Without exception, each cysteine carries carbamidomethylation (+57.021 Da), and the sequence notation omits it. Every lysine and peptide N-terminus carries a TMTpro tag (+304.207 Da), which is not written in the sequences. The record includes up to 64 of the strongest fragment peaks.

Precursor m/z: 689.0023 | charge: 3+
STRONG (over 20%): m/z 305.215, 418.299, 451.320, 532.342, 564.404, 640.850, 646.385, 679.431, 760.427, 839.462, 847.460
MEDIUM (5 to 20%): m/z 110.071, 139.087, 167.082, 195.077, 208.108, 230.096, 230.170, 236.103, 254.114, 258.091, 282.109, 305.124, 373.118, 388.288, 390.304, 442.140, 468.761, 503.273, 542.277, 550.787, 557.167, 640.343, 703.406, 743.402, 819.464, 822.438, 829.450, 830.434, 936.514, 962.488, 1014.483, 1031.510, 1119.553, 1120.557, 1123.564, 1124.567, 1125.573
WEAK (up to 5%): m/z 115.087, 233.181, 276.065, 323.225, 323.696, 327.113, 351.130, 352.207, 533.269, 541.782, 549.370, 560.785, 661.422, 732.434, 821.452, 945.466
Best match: LNNGGSDS[+79.9663]PCDLK (prob. 0.99)
Formula: C70[13C]14H140N19[15N]4O32PS; Error: +0.3 ppm; Source protein: Rab11 family-interacting protein 2 (RAB11FIP2, Q7L804); Protein positions: 375-387; Species: Homo sapiens
Peak labels: y1 (451.320), y2 (564.404), y3 (679.431), b5 (760.427), y4 (839.462), b6 (847.460), b2 (532.342), b1 (418.299), b3 (646.385), cleaved tag (305.215), b4 (703.406), b8-H3PO4 (1031.510), internal PCD (373.118), a6 (819.464), b5-NH3 (743.402), b7 (962.488), y7-H3PO4 (1120.557), b6-NH3 (830.434), y5 2+ (468.761), b6-H2O (829.450), a1 (390.304), y6-H3PO4 2+ (503.273), internal PC-CO (230.096), y4-NH3 (822.438), internal PC (258.091), y5 (936.514), y4-H2O (821.452), a5 (732.434), y3-H2O (661.422), b7-NH3 (945.466), y7-H3PO4 2+ (560.785), internal CD (276.065)

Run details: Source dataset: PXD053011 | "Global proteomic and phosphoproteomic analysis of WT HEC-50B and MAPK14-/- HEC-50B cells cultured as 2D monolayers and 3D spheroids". Organism: Homo sapiens. Recorded for this sample: strain: HEC-50B; material: cells; time: 12 days culture; extract: phosphopeptides (Fe-NTA enrichment); mixed conditions: wild type and MAPK14 knockout, 2D monolayer and 3D spheroid; fraction: 3. Digestion: trypsin. MS instrument: Orbitrap Exploris 480 | fragmentation: HCD.